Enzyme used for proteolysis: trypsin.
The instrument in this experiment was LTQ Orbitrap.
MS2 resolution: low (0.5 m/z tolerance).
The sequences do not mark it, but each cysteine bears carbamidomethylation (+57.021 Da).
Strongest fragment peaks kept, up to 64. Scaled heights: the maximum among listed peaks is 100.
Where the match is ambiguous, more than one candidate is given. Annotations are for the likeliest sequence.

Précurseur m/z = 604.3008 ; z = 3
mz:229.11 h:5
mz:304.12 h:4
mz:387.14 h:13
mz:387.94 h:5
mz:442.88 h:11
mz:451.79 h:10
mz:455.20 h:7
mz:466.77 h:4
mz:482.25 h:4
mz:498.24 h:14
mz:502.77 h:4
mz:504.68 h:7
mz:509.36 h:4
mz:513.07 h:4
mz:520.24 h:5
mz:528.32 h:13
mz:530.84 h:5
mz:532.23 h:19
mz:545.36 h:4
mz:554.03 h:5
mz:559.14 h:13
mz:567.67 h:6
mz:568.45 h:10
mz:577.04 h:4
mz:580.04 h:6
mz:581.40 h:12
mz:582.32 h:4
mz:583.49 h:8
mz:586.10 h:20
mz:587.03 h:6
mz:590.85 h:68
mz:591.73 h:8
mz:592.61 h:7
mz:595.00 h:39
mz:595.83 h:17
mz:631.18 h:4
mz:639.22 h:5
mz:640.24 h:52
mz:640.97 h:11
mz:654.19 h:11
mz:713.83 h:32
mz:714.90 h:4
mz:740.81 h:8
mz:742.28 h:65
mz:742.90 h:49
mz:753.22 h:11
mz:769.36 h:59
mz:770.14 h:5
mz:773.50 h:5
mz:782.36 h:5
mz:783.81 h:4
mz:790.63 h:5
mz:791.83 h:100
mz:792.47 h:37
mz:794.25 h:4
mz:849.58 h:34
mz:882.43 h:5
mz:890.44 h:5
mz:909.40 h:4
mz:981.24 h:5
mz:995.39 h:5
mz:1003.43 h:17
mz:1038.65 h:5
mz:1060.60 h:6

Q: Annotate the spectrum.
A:
mz,ion
482.25,y4
773.50,y7
387.14,y7++
451.79,y8++
509.36,y9++
590.85,y10++
640.24,y11++
713.83,y12++
742.28,y13++
791.83,y14++
528.32,y14+++
849.58,y15++
229.11,b2
532.23,b5
909.40,b8
455.20,b8++
1038.65,b9
568.45,b10++
442.88,y8-H2O++
559.14,b10-H2O++

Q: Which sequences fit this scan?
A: IDVGFVYDEPGHAVMR(+6)
Probability correct: 99%